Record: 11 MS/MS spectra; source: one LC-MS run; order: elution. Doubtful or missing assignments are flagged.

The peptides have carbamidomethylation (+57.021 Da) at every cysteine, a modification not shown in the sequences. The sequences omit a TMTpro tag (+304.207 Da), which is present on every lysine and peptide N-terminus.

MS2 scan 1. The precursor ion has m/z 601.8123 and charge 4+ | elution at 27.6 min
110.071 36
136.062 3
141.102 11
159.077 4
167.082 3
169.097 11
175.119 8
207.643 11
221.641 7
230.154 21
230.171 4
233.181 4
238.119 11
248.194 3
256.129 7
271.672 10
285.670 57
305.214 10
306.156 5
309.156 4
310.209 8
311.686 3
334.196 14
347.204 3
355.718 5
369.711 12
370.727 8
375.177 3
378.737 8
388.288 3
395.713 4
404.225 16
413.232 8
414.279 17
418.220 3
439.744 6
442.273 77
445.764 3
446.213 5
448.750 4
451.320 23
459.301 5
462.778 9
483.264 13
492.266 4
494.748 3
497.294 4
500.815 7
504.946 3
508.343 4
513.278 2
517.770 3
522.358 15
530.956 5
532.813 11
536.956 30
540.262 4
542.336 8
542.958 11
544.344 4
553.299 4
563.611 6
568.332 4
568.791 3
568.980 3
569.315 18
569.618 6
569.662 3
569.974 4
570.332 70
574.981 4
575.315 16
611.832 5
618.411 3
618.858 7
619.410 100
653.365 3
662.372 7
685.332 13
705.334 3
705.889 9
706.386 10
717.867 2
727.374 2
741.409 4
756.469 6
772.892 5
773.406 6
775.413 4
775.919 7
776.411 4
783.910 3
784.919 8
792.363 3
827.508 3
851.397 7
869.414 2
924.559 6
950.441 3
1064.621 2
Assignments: y1 451.320; y2 522.358; y3 619.410; y3²⁺ 310.209; y4 756.469; y4²⁺ 378.737; y5 827.508; y6 924.559; y6²⁺ 462.778; b1 442.273; b1²⁺ 221.641; b2 570.332; b2²⁺ 285.670; b3²⁺ 334.196; b4²⁺ 369.711; b5²⁺ 413.232; b6²⁺ 448.750; b7²⁺ 492.266; y7-H3PO4²⁺ 497.294; y8-H3PO4 1064.621; y8-H3PO4²⁺ 532.813; y9-H3PO4²⁺ 568.332; y10-H3PO4²⁺ 618.858; y11-H3PO4²⁺ 662.372; y12-H3PO4²⁺ 705.889; y13-H3PO4²⁺ 741.409; y14-H3PO4²⁺ 784.919; b5-H2O²⁺ 404.225; b6-H2O²⁺ 439.744; b7-H2O²⁺ 483.264; a1 414.279; a2 542.336; int. PA-CO 141.102; int. AS 159.077; int. PA 169.097; int. PAS-H2O 238.119; int. PAS 256.129; int. PAH 306.156; imm H 110.071; whole tag 305.214; y12-H3PO4²⁺ isotope 706.386
Best hit: HQPASASSTAAS(+79.97)PAHPAK
Conf.: confident, 99%
Close rivals: -

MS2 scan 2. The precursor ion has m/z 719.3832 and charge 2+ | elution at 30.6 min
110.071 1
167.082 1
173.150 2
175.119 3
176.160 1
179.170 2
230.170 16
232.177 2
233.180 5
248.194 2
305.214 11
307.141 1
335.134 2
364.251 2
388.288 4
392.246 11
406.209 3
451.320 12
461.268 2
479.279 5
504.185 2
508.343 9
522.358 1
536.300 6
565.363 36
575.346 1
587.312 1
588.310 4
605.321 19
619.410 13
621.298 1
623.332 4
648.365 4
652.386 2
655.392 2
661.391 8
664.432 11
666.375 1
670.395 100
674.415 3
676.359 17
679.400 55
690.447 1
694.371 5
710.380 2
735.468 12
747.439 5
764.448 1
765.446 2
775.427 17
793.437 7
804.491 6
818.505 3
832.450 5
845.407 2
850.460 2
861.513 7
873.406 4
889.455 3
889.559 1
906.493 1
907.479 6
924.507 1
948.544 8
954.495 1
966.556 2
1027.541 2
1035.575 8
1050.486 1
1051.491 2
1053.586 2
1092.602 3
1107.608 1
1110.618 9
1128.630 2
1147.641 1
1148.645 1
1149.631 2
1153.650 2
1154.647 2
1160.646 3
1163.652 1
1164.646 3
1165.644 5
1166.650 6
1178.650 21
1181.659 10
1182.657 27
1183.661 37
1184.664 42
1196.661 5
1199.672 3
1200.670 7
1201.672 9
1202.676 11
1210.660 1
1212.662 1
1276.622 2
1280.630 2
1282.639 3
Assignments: y1 451.320; y2 508.343; y3 565.363; y4 664.432; y5 735.468; b1 392.246; b2 479.279; b3 536.300; b6 873.406; y6-H3PO4 804.491; y7-H3PO4 861.513; y8-H3PO4 948.544; b2-H2O 461.268; b4-H3PO4 605.321; b5-H3PO4 676.359; b6-H3PO4 775.427; b7-H3PO4 832.450; a1 364.251; a6 845.407; precursor-H3PO4²⁺ 670.395; precursor-H2O²⁺ 710.380; whole tag 305.214
Best hit: SSGS(+79.97)AVGGK
Conf.: confident, 99%
Close rivals: -

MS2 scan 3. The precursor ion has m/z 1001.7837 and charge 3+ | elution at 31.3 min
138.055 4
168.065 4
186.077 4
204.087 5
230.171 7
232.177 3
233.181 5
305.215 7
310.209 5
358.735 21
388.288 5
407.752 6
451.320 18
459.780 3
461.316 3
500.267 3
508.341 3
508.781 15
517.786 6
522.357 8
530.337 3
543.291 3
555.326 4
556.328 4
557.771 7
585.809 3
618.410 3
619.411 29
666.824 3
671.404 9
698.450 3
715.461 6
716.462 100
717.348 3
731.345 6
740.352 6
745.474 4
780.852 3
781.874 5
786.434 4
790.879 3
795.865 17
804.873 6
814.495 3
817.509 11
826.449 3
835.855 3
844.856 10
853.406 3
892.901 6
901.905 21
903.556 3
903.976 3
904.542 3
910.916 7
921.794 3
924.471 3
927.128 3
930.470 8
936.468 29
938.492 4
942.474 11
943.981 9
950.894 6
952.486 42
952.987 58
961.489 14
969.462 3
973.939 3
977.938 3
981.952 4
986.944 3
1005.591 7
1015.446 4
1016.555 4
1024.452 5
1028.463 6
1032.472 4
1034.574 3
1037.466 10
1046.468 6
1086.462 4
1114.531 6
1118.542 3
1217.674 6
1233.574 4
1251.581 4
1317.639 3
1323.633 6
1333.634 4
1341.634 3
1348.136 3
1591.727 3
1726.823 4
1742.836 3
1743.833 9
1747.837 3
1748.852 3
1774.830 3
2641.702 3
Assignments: y1 451.320; y2 522.357; y3 619.411; y3²⁺ 310.209; y4 716.462; y4²⁺ 358.735; y5 817.509; y6²⁺ 459.780; y7 1005.591; y9 1217.674; b1 461.316; b3 745.474; b6 1114.531; b6²⁺ 557.771; y4-H2O 698.450; b4-H3PO4 814.495; b4-H3PO4²⁺ 407.752; b6-H3PO4 1016.555; b6-H3PO4²⁺ 508.781; b11-H3PO4²⁺ 844.856; b13-H3PO4²⁺ 950.894; whole tag 305.215
Best hit: RRQS(+79.97)SDSCS(+79.97)EEPDSTTPPAK
Conf.: tentative, 50%
Close rivals: RRQS(+79.97)SDS(+79.97)CSEEPDSTTPPAK - tentative, 45%

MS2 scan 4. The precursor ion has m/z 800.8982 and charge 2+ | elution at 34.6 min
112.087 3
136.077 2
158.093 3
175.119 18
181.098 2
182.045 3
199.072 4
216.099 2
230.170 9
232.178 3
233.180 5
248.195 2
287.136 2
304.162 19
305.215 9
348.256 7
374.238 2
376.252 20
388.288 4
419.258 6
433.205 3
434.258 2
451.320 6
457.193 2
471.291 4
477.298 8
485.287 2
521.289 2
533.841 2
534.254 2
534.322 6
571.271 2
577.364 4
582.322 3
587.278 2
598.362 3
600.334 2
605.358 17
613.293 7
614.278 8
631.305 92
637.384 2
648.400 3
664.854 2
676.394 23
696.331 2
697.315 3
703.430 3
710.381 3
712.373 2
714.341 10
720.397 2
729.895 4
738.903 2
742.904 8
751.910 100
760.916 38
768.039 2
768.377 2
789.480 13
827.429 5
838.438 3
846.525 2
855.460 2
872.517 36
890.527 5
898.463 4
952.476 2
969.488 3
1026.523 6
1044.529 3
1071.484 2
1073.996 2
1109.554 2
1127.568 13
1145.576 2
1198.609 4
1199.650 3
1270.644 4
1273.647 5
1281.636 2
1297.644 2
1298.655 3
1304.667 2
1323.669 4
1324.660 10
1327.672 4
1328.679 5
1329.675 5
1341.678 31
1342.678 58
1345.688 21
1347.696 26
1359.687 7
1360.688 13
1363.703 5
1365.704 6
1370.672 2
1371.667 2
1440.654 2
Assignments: y1 175.119; y2 304.162; y3 433.205; y4 534.254; y5 631.305; b1 376.252; b2 477.298; b3 534.322; b4 605.358; b5 676.394; b6 789.480; b10 1297.644; y1-NH3 158.093; y2-NH3 287.136; y5-H2O 613.293; y5-NH3 614.278; y6-H3PO4 714.341; y7-H3PO4 827.429; y8-H3PO4 898.463; y10-H3PO4 1026.523; y11-H3PO4 1127.568; b7-H3PO4 872.517; b7-H2O 952.476; b10-H3PO4 1199.650; a1 348.256; a4 577.364; a5 648.400; precursor-H3PO4²⁺ 751.910; int. PTEE 457.193; imm R-NH3 112.087; whole tag 305.215; b10 isotope 1298.655
Best hit: ATGAALT(+79.97)PTEER
Conf.: confident, 99%
Close rivals: -

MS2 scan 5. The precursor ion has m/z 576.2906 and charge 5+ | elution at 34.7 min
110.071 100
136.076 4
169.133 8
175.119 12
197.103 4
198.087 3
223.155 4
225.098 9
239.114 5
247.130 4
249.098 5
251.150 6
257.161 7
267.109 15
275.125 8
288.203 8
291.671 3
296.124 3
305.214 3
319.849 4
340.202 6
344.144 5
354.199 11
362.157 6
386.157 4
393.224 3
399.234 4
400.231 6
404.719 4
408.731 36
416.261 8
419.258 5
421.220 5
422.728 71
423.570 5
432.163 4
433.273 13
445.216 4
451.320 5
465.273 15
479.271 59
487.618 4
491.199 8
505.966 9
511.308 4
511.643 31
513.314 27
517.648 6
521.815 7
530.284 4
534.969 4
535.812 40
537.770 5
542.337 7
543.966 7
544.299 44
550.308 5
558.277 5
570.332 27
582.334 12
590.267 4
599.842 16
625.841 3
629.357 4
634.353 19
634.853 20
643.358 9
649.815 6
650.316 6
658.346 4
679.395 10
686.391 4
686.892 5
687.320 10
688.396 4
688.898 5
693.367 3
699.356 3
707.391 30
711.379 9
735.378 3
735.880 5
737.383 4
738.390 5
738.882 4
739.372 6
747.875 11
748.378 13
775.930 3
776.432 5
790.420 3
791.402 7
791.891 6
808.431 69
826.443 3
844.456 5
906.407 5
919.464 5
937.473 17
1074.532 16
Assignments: y1 175.119; y2 288.203; y3 416.261; y4 513.314; y4²⁺ 257.161; y7 906.407; b1 433.273; b2 570.332; b3 707.391; b3²⁺ 354.199; b4 844.456; b4²⁺ 422.728; b5²⁺ 479.271; b5³⁺ 319.849; b6²⁺ 535.812; b7²⁺ 599.842; b7³⁺ 400.231; b8²⁺ 643.358; y3-NH3 399.234; y5-H3PO4 582.334; y5-H3PO4²⁺ 291.671; y6-H3PO4 711.379; y7-H3PO4 808.431; y7-H3PO4²⁺ 404.719; y8-H3PO4 937.473; y9-H3PO4 1074.532; y9-H3PO4²⁺ 537.770; y11-H3PO4²⁺ 649.815; y12-H3PO4²⁺ 699.356; y13-H3PO4²⁺ 747.875; b4-H2O 826.443; b8-H2O²⁺ 634.353; b11-H2O²⁺ 775.930; a2 542.337; a3 679.395; int. SH-CO 197.103; int. HL-CO 223.155; int. SH 225.098; int. HE-CO 239.114; int. HH-CO 247.130; int. HE-H2O 249.098; int. HL 251.150; int. HE 267.109; int. HH 275.125; int. SHH-H2O 344.144; int. SHH 362.157; int. PVSH 421.220; int. SHHE 491.199; int. PVSHH 558.277; int. PVSHHE 687.320; imm H 110.071; whole tag 305.214; b8-H2O²⁺ isotope 634.853; y11-H3PO4²⁺ isotope 650.316; y13-H3PO4²⁺ isotope 748.378; b11-H2O²⁺ isotope 776.432
Best hit: QHHHLLQSPVSHHEPES(+79.97)PQLR
Conf.: confident, 99%
Close rivals: -

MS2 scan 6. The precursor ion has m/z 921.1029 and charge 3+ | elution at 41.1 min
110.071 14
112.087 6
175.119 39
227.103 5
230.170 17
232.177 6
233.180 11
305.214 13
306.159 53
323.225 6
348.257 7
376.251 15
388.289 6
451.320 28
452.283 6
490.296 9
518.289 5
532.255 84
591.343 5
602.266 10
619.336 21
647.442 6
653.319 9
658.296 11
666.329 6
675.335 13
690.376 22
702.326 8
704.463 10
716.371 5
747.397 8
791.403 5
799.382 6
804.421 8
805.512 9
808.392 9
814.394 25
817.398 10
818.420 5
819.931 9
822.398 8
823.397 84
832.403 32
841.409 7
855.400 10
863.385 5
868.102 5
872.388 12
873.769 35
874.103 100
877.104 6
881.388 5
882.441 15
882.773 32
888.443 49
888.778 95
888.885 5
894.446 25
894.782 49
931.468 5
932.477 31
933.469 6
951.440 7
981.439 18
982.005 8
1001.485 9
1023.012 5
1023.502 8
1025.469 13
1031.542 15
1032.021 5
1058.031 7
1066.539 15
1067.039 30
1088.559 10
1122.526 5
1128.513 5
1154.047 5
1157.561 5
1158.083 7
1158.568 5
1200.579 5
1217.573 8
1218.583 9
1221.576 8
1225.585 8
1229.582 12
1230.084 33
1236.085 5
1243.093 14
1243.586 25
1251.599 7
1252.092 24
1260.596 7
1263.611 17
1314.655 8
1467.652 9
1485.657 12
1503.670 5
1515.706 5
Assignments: y1 175.119; y2 306.159; y4 532.255; b1 376.251; b2 490.296; b3 619.336; b4 690.376; b5 747.397; b6 804.421; b7 932.477; b8 1031.542; b9 1088.559; b11 1314.655; b14²⁺ 819.931; b18²⁺ 1032.021; y6-H3PO4 702.326; y9-H3PO4 1025.469; y12-H3PO4²⁺ 675.335; b19-H3PO4²⁺ 1066.539; a1 348.257; a3 591.343; precursor-H3PO4³⁺ 888.443; imm R-NH3 112.087; whole tag 305.214; precursor-H3PO4³⁺ isotope 888.778; b19-H3PO4²⁺ isotope 1067.039
Best hit: ANEAGGQVGPEAPRPPETS(+79.97)PEMR
Conf.: fairly confident, 95%
Close rivals: ANEAGGQVGPEAPRPPET(+79.97)SPEMR - doubtful, 5%

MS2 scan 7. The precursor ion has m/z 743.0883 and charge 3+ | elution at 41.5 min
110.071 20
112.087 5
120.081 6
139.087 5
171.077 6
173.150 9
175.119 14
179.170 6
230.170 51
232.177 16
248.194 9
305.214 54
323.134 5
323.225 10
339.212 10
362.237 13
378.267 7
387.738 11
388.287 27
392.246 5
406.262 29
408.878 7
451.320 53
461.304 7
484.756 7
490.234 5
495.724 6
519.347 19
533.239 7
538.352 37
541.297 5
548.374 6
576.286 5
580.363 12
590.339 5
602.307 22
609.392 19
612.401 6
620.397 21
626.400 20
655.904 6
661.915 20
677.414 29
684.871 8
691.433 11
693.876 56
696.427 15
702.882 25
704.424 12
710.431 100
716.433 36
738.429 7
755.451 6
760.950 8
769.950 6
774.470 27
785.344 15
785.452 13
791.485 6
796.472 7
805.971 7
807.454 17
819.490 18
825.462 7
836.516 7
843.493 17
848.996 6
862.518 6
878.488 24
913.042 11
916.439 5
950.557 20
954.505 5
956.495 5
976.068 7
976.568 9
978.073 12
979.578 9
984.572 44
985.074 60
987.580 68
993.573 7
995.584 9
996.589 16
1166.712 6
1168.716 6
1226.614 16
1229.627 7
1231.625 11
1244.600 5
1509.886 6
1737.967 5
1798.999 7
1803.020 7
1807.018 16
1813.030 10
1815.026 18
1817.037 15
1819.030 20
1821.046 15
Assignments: y1 451.320; y2 538.352; y3 609.392; y4 738.429; b1 406.262; b2 519.347; b3 620.397; b4 691.433; b5 819.490; b6²⁺ 626.400; b7²⁺ 661.915; y5-H3PO4 807.454; y6-H3PO4 878.488; y7-H3PO4²⁺ 655.904; y9-H3PO4 1509.886; y9-H3PO4²⁺ 755.451; y10-H3PO4²⁺ 805.971; y11-H3PO4²⁺ 862.518; b8-H3PO4²⁺ 696.427; b9-H3PO4²⁺ 760.950; b10-H3PO4²⁺ 796.472; a1 378.267; precursor-H3PO4³⁺ 710.431; whole tag 305.214
Best hit: TLTAQKAS(+79.97)EASK
Conf.: confident, 99%
Close rivals: -

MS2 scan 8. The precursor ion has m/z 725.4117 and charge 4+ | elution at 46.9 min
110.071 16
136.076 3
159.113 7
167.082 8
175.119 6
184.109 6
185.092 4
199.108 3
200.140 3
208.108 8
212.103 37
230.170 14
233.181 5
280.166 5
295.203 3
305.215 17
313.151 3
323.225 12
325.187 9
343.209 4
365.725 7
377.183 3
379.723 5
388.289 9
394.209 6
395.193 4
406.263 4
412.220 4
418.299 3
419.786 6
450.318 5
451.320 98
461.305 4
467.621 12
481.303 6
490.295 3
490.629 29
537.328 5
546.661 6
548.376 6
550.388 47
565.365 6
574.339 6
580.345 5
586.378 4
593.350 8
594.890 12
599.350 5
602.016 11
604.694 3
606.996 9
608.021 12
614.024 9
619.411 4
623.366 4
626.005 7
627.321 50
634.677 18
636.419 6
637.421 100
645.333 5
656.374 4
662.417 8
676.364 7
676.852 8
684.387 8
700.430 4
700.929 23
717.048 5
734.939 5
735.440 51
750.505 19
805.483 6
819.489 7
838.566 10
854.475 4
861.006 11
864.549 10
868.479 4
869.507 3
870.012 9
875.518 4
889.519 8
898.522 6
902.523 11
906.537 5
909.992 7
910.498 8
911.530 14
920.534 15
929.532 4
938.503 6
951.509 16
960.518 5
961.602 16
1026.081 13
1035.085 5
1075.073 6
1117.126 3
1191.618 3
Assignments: y1 451.320; y2 550.388; y3 637.421; y4 750.505; y5 864.549; y6 961.602; y6²⁺ 481.303; b1 406.263; b2 838.566; b2²⁺ 419.786; b5²⁺ 594.890; b7²⁺ 700.929; b7³⁺ 467.621; b10²⁺ 868.479; b14²⁺ 1075.073; b14³⁺ 717.048; y3-H2O 619.411; b5-NH3²⁺ 586.378; b8-H3PO4²⁺ 735.440; b10-H3PO4²⁺ 819.489; b11-H3PO4²⁺ 870.012; b11-H2O²⁺ 909.992; b12-H3PO4²⁺ 920.534; b12-H2O²⁺ 960.518; b14-H3PO4²⁺ 1026.081; int. PN-CO 184.109; int. TP 199.108; int. PN 212.103; int. TPN 313.151; int. PNI 325.187; int. PNIS 412.220; whole tag 305.215; b11-H2O²⁺ isotope 910.498
Best hit: TKPPRPDS(+79.97)PATTPNISVK
Conf.: confident, 99%
Close rivals: -

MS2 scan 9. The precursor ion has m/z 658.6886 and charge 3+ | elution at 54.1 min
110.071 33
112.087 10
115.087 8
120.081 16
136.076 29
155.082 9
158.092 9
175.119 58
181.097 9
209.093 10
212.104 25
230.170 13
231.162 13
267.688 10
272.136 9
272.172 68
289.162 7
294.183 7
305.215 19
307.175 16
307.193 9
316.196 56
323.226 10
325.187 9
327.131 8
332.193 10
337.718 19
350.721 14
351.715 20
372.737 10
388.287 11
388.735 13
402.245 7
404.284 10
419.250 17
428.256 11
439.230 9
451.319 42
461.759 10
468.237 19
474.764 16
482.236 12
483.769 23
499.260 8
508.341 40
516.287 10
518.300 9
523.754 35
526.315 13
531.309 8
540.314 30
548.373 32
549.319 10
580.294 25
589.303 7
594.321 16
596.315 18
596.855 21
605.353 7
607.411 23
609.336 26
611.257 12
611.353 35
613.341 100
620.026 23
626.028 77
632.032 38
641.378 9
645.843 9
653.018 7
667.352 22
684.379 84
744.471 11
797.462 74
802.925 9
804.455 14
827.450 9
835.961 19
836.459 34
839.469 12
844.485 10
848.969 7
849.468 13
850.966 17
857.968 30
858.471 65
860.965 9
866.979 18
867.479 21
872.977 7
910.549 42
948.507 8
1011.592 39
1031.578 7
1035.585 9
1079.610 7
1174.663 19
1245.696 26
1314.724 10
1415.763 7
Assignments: y1 175.119; y2 289.162; y3 402.245; y4 516.287; y5 613.341; y5²⁺ 307.175; y6 684.379; y7 797.462; y8 910.549; y9 1011.592; y10 1174.663; y11 1245.696; b1²⁺ 231.162; b5²⁺ 482.236; b7²⁺ 589.303; b8²⁺ 645.843; y1-NH3 158.092; y2-NH3 272.136; y4-NH3 499.260; y5-NH3 596.315; y6-NH3 667.352; y12-H3PO4 1314.724; y13-H3PO4 1415.763; b3-H3PO4²⁺ 316.196; b4-H3PO4²⁺ 351.715; b6-H3PO4²⁺ 483.769; b6-H2O²⁺ 523.754; b7-H3PO4 1079.610; b7-H3PO4²⁺ 540.314; b7-H2O²⁺ 580.294; b8-H3PO4²⁺ 596.855; precursor-H3PO4³⁺ 626.028; precursor-NH3³⁺ 653.018; int. PN 212.104; int. PNI 325.187; int. PNIN 439.230; imm R-NH3 112.087; imm Y 136.076; whole tag 305.215
Best hit: RTS(+79.97)AYTLIAPNINR
Conf.: fairly confident, 90%
Close rivals: RT(+79.97)SAYTLIAPNINR - doubtful, 5%

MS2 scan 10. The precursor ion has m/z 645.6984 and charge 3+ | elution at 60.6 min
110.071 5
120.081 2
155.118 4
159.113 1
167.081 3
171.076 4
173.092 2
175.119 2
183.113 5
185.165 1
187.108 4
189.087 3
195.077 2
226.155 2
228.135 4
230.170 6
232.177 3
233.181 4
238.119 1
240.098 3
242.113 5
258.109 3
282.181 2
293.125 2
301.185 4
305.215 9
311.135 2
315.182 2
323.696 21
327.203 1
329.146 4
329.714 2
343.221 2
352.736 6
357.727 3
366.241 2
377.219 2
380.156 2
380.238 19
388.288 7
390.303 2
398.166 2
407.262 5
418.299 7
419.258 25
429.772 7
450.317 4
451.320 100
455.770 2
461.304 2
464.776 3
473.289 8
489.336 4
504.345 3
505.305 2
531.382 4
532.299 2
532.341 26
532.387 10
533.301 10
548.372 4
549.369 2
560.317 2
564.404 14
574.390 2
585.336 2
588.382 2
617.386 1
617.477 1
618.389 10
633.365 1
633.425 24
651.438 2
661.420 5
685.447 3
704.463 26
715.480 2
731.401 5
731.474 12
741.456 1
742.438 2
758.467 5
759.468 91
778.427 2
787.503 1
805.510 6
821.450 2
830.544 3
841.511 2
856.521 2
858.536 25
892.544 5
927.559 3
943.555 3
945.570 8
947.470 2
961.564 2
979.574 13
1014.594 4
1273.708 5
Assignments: y1 451.320; y2 564.404; y3 731.401; b1 419.258; b2 532.341; b4 759.468; b5 858.536; b6 945.570; y3-H3PO4 633.425; y4-H3PO4 704.463; y4-H3PO4²⁺ 352.736; y5-H3PO4 805.510; y6-H3PO4 892.544; y7-H3PO4 979.574; b4-H2O 741.456; b4-NH3 742.438; b5-NH3 841.511; b6-H2O 927.559; b7-H2O 1014.594; b10-H3PO4 1273.708; a2 504.345; a3 618.389; a4 731.474; a5 830.544; int. VS-CO 159.113; int. ST-H2O 171.076; int. TA 173.092; int. VS 187.108; int. ST 189.087; int. LN 228.135; int. NLV 327.203; whole tag 305.215
Best hit: NLNLVSSTAS(+79.97)IK
Conf.: confident, 99%
Close rivals: -

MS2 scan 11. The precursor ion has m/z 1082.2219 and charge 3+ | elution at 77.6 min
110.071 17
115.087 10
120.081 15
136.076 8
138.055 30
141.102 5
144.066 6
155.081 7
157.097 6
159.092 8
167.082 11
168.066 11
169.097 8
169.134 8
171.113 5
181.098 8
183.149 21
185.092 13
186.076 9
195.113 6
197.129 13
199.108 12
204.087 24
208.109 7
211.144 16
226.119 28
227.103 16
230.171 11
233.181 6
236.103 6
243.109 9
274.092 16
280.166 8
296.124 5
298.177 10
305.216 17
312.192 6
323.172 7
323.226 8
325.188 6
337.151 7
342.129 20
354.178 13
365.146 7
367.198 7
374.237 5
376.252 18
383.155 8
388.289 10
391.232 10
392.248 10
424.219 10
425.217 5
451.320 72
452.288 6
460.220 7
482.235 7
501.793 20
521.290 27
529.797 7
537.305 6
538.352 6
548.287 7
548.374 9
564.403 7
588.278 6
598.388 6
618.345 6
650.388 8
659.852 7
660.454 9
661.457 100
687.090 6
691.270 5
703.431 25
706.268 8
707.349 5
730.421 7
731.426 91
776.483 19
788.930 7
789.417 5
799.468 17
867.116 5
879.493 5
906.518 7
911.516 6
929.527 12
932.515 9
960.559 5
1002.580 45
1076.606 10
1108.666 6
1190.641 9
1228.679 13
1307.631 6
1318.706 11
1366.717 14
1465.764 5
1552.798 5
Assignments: y1 451.320; y2 564.403; y3 661.457; y4 776.483; y6 1002.580; y6²⁺ 501.793; y8 1228.679; b1 392.248; b2 521.290; b3 618.345; b4 731.426; b6 929.527; b8 1190.641; b9 1318.706; b10 1465.764; b11 1552.798; b6-H2O 911.516; a4 703.431; int. SPI-H2O 280.166; int. SPI 298.177; int. LPT 312.192; int. PED 342.129; int. PTFN 460.220; int. PTFNQ 588.278; int. PISS(+79.97)PE 691.270; imm F 120.081; whole tag 305.216
Best hit: SEPLPTFNQFSPISS(+79.97)PEPEDPIK
Conf.: leaning, 65%
Close rivals: SEPLPTFNQFSPIS(+79.97)SPEPEDPIK - doubtful, 15%; SEPLPTFNQFS(+79.97)PISSPEPEDPIK - doubtful, 5%

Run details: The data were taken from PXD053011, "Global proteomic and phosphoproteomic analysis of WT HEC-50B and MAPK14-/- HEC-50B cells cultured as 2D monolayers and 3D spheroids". organism=Homo sapiens. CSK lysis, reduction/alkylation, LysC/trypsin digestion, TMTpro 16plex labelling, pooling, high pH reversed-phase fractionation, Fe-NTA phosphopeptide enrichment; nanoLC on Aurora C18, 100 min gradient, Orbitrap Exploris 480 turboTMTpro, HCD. Conditions of this sample: strain: HEC-50B; material: cells; time: 12 days culture; extract: phosphopeptides (Fe-NTA enrichment); mixed conditions: wild type and MAPK14 knockout, 2D monolayer and 3D spheroid; fraction: 4. Digestion protease: trypsin. Setup: Orbitrap Exploris 480, HCD.